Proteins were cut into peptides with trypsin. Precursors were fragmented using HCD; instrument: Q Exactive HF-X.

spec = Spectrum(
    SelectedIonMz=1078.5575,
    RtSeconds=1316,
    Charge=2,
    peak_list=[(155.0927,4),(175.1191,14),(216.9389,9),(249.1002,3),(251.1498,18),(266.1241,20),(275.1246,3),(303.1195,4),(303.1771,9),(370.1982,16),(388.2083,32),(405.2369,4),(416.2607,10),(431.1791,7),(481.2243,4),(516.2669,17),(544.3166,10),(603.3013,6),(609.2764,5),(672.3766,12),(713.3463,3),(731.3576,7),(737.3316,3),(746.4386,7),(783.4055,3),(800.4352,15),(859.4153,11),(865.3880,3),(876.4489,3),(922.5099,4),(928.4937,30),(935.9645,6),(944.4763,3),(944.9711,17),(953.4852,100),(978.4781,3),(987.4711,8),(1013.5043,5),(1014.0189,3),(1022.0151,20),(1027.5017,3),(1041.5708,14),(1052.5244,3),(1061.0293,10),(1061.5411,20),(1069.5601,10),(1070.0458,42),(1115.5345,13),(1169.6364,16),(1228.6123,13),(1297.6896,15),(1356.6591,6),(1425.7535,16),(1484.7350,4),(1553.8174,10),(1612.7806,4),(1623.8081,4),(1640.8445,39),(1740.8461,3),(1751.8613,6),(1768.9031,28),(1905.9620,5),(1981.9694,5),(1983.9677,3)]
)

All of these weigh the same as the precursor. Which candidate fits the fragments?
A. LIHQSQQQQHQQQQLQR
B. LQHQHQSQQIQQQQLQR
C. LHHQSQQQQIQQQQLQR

C: LHHQSQQQQIQQQQLQR. Tally of matched b and y ions: 14 for A, 20 for B and 29 for C.

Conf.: 0.99
Fragment assignments: 953.4852 y15++ | 1070.0458 prec-NH3++ | 1640.8445 y13+ | 388.2083 b3+ | 928.4937 y7+ | 1768.9031 y14+ | 1022.0151 y16++ | 266.1241 int HQ | 251.1498 b2+ | 944.9711 y15-NH3++ | 516.2669 b4+ | 1169.6364 y9+ | 1425.7535 y11+ | 370.1982 b3-H2O+ | 800.4352 y6+ | 1297.6896 y10+ | 1041.5708 y8+ | 175.1191 y1+ | 1228.6123 b10+ | 1115.5345 b9+ | 672.3766 y5+ | 859.4153 b7+ | 544.3166 y4+ | 416.2607 y3+ | 1069.5601 prec-H2O++ | 1553.8174 y12+ | 303.1771 y2+ | 987.4711 b8+ | 731.3576 b6+ | 1751.8613 y14-NH3+ | 603.3013 b5+ | 1905.9620 y15+ | 1013.5043 y16-NH3++ | 1484.7350 b12+ | 1612.7806 b13+ | 1623.8081 y13-NH3+ | 1740.8461 b14+ | 876.4489 y14-NH3++ | 713.3463 b6-H2O+ | 944.4763 y15-H2O++ | 275.1246 int HH | 783.4055 y6-NH3+